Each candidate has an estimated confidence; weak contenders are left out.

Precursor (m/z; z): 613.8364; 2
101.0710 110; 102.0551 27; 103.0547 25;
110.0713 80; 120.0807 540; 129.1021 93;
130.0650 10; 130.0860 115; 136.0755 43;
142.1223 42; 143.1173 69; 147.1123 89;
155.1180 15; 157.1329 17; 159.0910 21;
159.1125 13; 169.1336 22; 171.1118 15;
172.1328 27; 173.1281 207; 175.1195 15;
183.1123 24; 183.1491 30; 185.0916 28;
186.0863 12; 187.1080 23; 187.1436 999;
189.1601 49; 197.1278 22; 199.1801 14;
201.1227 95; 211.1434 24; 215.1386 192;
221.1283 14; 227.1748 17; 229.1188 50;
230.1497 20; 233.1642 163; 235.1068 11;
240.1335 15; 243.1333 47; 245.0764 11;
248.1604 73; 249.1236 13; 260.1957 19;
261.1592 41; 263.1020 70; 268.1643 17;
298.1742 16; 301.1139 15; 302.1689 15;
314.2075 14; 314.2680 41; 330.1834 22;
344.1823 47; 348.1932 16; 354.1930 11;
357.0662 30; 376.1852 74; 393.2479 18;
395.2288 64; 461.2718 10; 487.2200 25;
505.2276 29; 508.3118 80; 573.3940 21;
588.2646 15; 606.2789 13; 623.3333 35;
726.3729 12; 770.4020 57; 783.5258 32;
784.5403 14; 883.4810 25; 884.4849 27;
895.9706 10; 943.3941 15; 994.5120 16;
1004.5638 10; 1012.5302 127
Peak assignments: y1 at 147.11, y2 at 248.16, y3 at 395.23, y4 at 508.31, y5 at 623.33, y6 at 770.40, y7 at 883.48, y8 at 1012.53, b2 at 215.14, b3 at 344.18, y1-H2O at 129.10, y1-NH3 at 130.09, y2-H2O at 230.15, y8-H2O at 994.51, b2-H2O at 197.13, a2 at 187.14, internal-DL-CO at 201.12, internal-FT-CO at 221.13, internal-DL at 229.12, internal-LF-CO at 233.16, internal-FD-CO at 235.11, internal-IE at 243.13, internal-FT at 249.12, internal-LF at 261.16, internal-FD at 263.10, internal-LFD at 376.19, internal-ELFD at 505.23, imm. E at 102.06, imm. F at 120.08, y7 isotope at 884.48
Rank 1: TIELFDLFTK
Estimated probability: 0.99
Close rivals: none
PTMs: none
Share of listed intensity explained: 70%
Bond coverage: 8 of 9
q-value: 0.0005
Protein: RING-type E3 ubiquitin transferase (DASC09_007590, A0AAV5QGD4)
Protein positions: 879-888
Order taken from the database: T1-I2

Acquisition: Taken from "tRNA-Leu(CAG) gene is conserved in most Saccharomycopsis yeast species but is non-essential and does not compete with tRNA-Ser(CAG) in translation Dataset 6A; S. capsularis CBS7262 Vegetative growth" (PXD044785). Species of origin: Saccharomycopsis capsularis. Sample details: strain: CBS7262; material: cells; time: vegetative growth, 3 days; medium: YPD agar. The digesting enzyme was trypsin. The instrument in this experiment was Q Exactive. Where isotope peaks gave a fragment's charge, it was converted to its singly charged m/z.